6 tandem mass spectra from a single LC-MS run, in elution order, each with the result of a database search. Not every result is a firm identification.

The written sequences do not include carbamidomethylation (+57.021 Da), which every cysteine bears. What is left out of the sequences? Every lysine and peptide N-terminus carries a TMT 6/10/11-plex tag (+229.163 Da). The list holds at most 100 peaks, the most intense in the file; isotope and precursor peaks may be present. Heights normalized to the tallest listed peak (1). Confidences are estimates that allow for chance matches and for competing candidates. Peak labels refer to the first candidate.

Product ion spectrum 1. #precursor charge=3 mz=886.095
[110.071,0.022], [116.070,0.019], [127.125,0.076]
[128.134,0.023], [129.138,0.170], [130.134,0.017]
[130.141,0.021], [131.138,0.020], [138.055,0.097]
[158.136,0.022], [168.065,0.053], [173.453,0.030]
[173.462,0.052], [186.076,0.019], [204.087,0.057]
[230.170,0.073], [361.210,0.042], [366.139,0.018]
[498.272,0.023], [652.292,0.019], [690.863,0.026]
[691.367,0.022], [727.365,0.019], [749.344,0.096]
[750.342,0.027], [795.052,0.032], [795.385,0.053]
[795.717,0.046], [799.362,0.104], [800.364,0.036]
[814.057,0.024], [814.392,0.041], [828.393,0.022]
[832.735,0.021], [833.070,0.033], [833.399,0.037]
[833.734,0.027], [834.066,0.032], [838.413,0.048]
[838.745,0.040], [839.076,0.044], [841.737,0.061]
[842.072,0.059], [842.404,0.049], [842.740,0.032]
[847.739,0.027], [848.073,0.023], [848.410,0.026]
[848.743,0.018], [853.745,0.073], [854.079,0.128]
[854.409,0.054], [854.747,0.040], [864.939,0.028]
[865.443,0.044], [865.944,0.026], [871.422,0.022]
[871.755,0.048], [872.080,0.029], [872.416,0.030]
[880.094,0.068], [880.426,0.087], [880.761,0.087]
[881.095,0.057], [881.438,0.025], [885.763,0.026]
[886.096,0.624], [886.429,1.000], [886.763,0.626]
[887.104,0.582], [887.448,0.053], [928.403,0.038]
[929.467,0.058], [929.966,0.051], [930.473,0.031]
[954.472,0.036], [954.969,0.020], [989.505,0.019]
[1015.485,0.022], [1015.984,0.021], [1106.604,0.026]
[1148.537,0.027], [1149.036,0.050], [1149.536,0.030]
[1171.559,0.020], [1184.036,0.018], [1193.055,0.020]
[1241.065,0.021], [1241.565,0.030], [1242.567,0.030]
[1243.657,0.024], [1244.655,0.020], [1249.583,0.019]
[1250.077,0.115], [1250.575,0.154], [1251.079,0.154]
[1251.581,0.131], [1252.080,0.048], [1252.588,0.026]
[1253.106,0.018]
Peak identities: 116.070: y1 +P, 652.292: y7, 749.344: y8 +P, 1106.604: y9 +K, 1243.657: y10 +H, 690.863: y11^2 +H, 864.939: y15^2, 929.467: y16^2 +E, 1015.485: y18^2 +GD, 1148.537: y20^2 +HE, 361.210: b1 +M, 498.272: b2 +H, 799.362: b5 +EGD, 928.403: b6 +E, 954.472: b13^2, 880.094: prec-H2O^3, 886.096: prec^3, 110.071: imm(H), 230.170: whole tag, 127.125: reporter ion, 128.134: reporter ion, 129.138: reporter ion, 130.134: reporter ion, 130.141: reporter ion, 131.138: reporter ion, 691.367: y11^2 M+1, 750.342: y8 M+1, 800.364: b5 M+1, 865.443: y15^2 M+1, 865.944: y15^2 M+2, 880.426: prec-H2O^3 M+1, 880.761: prec-H2O^3 M+2, 881.095: prec-H2O^3 M+3, 886.429: prec^3 M+1, 886.763: prec^3 M+2, 887.104: prec^3 M+3, 929.966: y16^2 M+1, 930.473: y16^2 M+2, 954.969: b13^2 M+1, 1015.984: y18^2 M+1, 1149.036: y20^2 M+1, 1149.536: y20^2 M+2, 1244.655: y10 M+1
Leading candidate: MHEGDEGPGHHHKPGLGEGTP plus a sodium ion in place of a proton (+21.982 Da), site not determined (90%)
Source protein: Protein S100-A9 (S100A9, P06702)

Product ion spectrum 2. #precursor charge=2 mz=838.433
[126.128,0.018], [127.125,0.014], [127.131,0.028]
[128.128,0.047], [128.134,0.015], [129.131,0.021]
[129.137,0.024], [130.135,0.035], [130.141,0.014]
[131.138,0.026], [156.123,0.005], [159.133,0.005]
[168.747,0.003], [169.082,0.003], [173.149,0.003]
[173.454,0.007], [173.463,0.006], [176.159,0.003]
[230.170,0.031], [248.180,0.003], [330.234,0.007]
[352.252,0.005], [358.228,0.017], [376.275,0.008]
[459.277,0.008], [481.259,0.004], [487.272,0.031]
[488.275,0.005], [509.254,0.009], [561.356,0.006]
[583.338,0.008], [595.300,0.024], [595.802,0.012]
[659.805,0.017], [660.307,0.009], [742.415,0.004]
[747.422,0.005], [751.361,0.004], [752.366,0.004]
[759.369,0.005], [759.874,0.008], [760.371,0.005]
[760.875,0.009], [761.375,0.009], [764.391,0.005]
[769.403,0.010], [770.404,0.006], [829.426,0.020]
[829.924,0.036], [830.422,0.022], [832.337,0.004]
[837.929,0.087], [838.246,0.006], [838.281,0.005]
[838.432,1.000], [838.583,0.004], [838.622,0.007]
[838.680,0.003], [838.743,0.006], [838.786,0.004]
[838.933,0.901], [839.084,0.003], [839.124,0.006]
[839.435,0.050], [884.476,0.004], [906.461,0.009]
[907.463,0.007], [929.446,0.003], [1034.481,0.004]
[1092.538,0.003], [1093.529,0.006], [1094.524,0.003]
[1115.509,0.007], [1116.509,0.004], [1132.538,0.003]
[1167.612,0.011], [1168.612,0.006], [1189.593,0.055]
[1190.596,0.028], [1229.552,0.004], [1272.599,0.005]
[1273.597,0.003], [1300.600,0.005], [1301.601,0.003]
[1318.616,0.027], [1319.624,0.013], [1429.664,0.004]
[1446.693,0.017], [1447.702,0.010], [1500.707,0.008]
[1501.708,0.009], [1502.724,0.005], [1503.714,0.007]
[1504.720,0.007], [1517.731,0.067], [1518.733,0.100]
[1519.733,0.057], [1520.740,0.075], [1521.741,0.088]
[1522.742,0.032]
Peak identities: -
Leading candidate: unknown

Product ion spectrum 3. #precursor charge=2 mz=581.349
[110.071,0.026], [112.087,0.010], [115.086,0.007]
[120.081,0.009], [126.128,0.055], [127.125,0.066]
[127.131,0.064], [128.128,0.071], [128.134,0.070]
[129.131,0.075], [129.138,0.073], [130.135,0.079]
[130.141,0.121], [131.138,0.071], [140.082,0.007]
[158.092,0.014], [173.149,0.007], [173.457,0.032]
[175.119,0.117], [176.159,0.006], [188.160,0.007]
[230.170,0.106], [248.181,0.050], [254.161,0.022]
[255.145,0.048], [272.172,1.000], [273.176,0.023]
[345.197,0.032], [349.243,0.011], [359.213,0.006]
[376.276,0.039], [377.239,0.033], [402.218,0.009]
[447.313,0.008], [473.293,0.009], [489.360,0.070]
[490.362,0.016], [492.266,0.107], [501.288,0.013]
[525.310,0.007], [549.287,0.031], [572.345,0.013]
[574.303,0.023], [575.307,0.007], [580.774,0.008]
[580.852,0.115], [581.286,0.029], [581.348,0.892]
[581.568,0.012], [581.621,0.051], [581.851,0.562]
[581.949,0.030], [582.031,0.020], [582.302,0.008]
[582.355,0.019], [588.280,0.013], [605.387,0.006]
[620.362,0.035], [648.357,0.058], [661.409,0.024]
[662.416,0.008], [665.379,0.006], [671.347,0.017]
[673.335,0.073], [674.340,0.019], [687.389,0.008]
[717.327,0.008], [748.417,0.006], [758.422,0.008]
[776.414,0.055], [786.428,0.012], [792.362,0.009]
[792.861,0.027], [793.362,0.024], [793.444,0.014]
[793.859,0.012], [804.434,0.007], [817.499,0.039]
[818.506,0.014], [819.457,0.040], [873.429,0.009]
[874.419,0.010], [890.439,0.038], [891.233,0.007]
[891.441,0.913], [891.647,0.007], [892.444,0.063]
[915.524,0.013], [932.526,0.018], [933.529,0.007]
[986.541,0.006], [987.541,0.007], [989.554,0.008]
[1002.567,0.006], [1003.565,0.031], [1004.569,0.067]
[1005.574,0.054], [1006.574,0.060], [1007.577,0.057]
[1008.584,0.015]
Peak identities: 376.276: y1 +K, 489.360: y2 +I, 661.409: y4 +GD, 817.499: y6 +GV, 345.197: b1 +N[Deamidated], 402.218: b2 +G, 501.288: b3 +V, 673.335: b5 +GD, 473.293: a3, 572.345: prec-H2O^2, 581.348: prec^2, 230.170: whole tag, 126.128: reporter ion, 127.125: reporter ion, 127.131: reporter ion, 128.128: reporter ion, 128.134: reporter ion, 129.131: reporter ion, 129.138: reporter ion, 130.135: reporter ion, 130.141: reporter ion, 131.138: reporter ion, 490.362: y2 M+1, 581.851: prec^2 M+1, 662.416: y4 M+1, 674.340: b5 M+1, 818.506: y6 M+1
Leading candidate: N[Deamidated]GVGDIK (60%)

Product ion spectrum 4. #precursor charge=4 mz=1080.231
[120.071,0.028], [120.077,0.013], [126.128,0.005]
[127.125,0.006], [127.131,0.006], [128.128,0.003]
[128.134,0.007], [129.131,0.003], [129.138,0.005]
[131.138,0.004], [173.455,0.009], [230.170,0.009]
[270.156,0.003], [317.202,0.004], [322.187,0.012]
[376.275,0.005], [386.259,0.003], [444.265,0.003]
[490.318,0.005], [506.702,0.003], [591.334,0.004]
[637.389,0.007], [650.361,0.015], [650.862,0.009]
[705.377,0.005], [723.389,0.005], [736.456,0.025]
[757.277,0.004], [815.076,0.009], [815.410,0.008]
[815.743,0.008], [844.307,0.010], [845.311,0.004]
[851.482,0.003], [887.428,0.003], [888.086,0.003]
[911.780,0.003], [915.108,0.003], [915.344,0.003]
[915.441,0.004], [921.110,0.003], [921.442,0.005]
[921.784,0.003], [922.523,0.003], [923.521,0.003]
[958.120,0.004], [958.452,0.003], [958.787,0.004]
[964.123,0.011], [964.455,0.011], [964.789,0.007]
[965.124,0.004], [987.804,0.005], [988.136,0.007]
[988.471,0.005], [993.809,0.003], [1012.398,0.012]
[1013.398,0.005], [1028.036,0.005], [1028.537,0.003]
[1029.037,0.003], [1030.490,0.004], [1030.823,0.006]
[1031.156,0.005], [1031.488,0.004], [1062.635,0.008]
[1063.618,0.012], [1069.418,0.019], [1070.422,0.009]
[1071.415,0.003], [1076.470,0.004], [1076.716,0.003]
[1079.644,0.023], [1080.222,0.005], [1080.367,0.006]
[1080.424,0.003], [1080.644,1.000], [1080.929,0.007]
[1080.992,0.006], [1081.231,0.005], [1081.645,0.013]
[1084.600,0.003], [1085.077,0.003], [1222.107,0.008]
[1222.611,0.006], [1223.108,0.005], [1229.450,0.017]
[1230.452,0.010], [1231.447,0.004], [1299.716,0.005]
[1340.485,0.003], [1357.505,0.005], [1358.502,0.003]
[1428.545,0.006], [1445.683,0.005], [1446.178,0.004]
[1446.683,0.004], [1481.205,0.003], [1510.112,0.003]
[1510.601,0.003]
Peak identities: 322.187: y2 +FR, 757.277: y5 +CCD, 844.307: y6 +S, 915.344: y7 +A, 1012.398: y8 +P, 506.702: y8^2, 1069.418: y9 +G, 1229.450: y10 +C, 1357.505: y11 +Q, 1428.545: y12 +A, 1510.112: y26^2, 317.202: b1 +S, 386.259: b3^2 +PK, 1299.716: b8, 650.361: b8^2, 1028.036: b15^2, 723.389: b16^3 +I, 1222.107: b18^2 +CD, 815.076: b18^3, 887.428: b20^3 +CG, 921.110: b21^3 +T, 1445.683: b22^2 +E, 964.123: b22^3, 1481.205: b23^2 +A, 987.804: b23^3, 1030.490: b24^3 +Q, 1340.485: y11-NH3, 1080.222: prec^4, 230.170: whole tag, 126.128: reporter ion, 127.125: reporter ion, 127.131: reporter ion, 128.128: reporter ion, 128.134: reporter ion, 129.131: reporter ion, 129.138: reporter ion, 131.138: reporter ion, 650.862: b8^2 M+1, 815.410: b18^3 M+1, 815.743: b18^3 M+2, 845.311: y6 M+1, 921.442: b21^3 M+1, 921.784: b21^3 M+2, 964.455: b22^3 M+1, 964.789: b22^3 M+2, 965.124: b22^3 M+3, 988.136: b23^3 M+1, 988.471: b23^3 M+2, 1013.398: y8 M+1, 1028.537: b15^2 M+1, 1029.037: b15^2 M+2, 1030.823: b24^3 M+1, 1031.156: b24^3 M+2, 1031.488: b24^3 M+3, 1070.422: y9 M+1, 1222.611: b18^2 M+1, 1223.108: b18^2 M+2, 1230.452: y10 M+1, 1231.447: y10 M+2, 1358.502: y11 M+1, 1446.178: b22^2 M+1, 1446.683: b22^2 M+2, 1510.601: y26^2 M+1
Leading candidate: SPKPVCGN[Deamidated]GRLEGNEICDCGTEAQCGPASCCDFR (98%)
Mods: deamidation on N8
Formula: C167[13C]8H279N51[15N]2O62S6
Source protein: Disintegrin and metalloproteinase domain-containing protein 32 (ADAM32, Q8TC27)
Order not fixed by the main ion series: P2-K3, P4-N8, G9-E15, C17-D18, C19-G20, C30-D32, F33-R34

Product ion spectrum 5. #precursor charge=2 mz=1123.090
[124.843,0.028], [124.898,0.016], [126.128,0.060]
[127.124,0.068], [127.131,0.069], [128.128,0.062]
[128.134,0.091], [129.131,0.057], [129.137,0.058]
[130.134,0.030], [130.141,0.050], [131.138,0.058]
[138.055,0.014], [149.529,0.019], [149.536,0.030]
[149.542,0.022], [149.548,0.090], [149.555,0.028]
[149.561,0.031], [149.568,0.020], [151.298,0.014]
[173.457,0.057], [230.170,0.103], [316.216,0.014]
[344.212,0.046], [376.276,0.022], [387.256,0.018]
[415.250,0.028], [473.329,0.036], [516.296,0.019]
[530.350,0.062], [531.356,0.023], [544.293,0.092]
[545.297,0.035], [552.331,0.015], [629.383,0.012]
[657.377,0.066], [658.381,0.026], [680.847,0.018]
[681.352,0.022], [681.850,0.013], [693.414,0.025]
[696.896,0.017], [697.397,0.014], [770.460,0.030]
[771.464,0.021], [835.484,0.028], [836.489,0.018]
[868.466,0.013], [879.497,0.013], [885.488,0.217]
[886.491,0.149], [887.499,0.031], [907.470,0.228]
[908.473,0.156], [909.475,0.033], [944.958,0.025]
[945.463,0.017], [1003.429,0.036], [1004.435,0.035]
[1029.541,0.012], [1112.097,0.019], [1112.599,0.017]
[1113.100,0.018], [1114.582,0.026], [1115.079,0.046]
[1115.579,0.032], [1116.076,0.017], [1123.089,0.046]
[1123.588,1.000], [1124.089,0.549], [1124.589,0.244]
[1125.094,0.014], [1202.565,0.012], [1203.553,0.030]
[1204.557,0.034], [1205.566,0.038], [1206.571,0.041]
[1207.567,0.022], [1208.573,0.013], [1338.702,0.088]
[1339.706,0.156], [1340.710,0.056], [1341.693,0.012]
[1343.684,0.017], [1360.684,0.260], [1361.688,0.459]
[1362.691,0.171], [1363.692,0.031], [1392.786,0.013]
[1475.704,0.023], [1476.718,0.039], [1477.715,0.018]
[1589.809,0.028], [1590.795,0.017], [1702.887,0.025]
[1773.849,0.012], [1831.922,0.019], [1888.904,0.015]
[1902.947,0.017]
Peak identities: -
Leading candidate: unassigned

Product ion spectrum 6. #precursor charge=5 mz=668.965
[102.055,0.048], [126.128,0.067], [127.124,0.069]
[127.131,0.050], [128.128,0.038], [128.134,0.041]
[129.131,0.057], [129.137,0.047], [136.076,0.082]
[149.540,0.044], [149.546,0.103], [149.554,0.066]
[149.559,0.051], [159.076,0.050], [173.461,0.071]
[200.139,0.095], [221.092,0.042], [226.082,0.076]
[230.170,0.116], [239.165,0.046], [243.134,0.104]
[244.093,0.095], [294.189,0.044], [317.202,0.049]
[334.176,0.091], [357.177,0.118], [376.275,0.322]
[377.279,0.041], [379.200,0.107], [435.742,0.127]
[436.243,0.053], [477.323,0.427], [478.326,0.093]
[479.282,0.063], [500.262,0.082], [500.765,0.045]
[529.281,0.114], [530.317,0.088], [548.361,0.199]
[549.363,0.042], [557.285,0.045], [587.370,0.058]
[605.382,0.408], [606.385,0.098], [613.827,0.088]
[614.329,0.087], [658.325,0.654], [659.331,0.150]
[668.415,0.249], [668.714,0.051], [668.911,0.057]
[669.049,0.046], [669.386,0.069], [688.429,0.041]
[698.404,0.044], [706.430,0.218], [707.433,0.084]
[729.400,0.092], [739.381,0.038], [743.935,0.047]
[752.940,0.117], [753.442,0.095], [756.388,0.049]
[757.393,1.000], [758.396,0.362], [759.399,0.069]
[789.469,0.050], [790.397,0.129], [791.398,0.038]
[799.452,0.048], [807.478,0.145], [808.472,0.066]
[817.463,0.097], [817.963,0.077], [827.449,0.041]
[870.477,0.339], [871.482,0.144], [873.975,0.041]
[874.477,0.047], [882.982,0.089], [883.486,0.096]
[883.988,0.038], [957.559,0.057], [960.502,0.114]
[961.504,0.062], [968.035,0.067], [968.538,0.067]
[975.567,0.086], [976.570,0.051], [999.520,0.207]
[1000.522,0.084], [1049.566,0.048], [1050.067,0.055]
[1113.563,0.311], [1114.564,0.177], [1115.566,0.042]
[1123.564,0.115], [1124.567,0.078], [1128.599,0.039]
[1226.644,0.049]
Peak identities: 376.275: y1 +K, 477.323: y2 +T, 239.165: y2^2, 548.361: y3 +A, 605.382: y4 +G, 706.430: y5 +T, 807.478: y6 +T, 975.567: y8 +PA, 752.940: y11^2 +GKD, 817.463: y12^2 +E, 317.202: b1 +S, 529.281: b3 +PD, 658.325: b4 +E, 757.393: b5 +V, 870.477: b6 +L, 999.520: b7 +E, 1113.563: b8 +N, 1226.644: b9 +I, 587.370: y4-H2O, 294.189: y4-H2O^2, 789.469: y6-H2O, 957.559: y8-H2O, 479.282: y8-H2O^2, 743.935: y11-H2O^2, 739.381: b5-H2O, 729.400: a5, 159.076: internal TG, 221.092: internal YG, 226.082: internal EN-H2O, 243.134: internal LE, 244.093: internal EN, 334.176: internal IYG, 357.177: internal LEN, 530.317: internal GKD, 102.055: imm(E), 136.076: imm(Y), 230.170: whole tag, 126.128: reporter ion, 127.124: reporter ion, 127.131: reporter ion, 128.128: reporter ion, 128.134: reporter ion, 129.131: reporter ion, 129.137: reporter ion, 377.279: y1 M+1, 478.326: y2 M+1, 549.363: y3 M+1, 606.385: y4 M+1, 659.331: b4 M+1, 707.433: y5 M+1, 753.442: y11^2 M+1, 758.396: b5 M+1, 759.399: b5 M+2, 817.963: y12^2 M+1, 871.482: b6 M+1, 976.570: y8 M+1, 1000.522: b7 M+1, 1114.564: b8 M+1, 1115.566: b8 M+2
Leading candidate: SPDEVLENIYGLM[Oxidation]EGKDPATTGATK as its M+1 isotope (90%)
Mods: oxidation on M13
Formula: C137[13C]12H242N31[15N]3O49S
Source protein: Tubulin polymerization-promoting protein family member 2 (TPPP2, P59282)
Order not fixed by the main ion series: P2-D3, Y10-M13, G15-D17, P18-A19

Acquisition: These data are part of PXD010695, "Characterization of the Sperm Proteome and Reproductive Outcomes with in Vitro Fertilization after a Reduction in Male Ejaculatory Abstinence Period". Organism(s): Homo sapiens. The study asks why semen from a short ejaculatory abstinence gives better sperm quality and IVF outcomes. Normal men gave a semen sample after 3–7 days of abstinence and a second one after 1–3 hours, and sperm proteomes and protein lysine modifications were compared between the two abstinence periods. Sample details: material: sperm from semen; clinical group: normal. The proteins had been digested by trypsin. MS2 spectra: HCD, acquired on Orbitrap Fusion.